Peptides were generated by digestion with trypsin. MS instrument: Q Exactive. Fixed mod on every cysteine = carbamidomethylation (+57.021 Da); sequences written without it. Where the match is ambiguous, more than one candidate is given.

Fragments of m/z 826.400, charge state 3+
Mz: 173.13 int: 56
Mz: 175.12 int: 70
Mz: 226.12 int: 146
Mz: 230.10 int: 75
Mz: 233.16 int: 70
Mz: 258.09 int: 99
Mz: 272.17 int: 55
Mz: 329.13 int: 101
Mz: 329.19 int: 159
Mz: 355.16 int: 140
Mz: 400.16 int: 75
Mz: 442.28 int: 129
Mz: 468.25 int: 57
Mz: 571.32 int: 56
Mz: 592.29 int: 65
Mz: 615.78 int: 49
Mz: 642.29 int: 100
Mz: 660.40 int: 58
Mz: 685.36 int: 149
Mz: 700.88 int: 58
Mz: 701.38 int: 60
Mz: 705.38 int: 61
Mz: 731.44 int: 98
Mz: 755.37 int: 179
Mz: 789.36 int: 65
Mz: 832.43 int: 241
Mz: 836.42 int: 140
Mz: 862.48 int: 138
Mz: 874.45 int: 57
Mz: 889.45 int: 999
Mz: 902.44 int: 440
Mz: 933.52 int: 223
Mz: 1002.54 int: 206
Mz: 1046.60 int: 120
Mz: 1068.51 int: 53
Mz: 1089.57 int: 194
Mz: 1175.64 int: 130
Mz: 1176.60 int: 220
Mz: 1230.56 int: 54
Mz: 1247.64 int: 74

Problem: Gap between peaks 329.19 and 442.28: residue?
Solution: The gap is 113.09, which matches leucine or isoleucine (L/I), residue mass 113.08.

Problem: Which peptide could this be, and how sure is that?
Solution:
* LFEDHLFPCAASSLGFNELGPR - 0.99

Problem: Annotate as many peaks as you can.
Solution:
m/z 175.12: y1
m/z 230.10: int. PC-28
m/z 233.16: a2
m/z 258.09: int. PC
m/z 272.17: y2
m/z 329.13: int. PCA
m/z 329.19: y3
m/z 400.16: int. PCAA
m/z 442.28: y4
m/z 571.32: y5
m/z 615.78: b10^2
m/z 642.29: b5
m/z 685.36: y6
m/z 755.37: b6
m/z 832.43: y7
m/z 874.45: a7
m/z 889.45: y8
m/z 902.44: b7
m/z 1002.54: y9
m/z 1089.57: y10
m/z 1176.60: y11
m/z 1230.56: b10
m/z 1247.64: y12
Probable second peptide in the scan: YSPQEIAMATVTALR [z=2] - y6 660.40, y7 731.44, y8 862.48, y9 933.52, y10 1046.60, y11 1175.64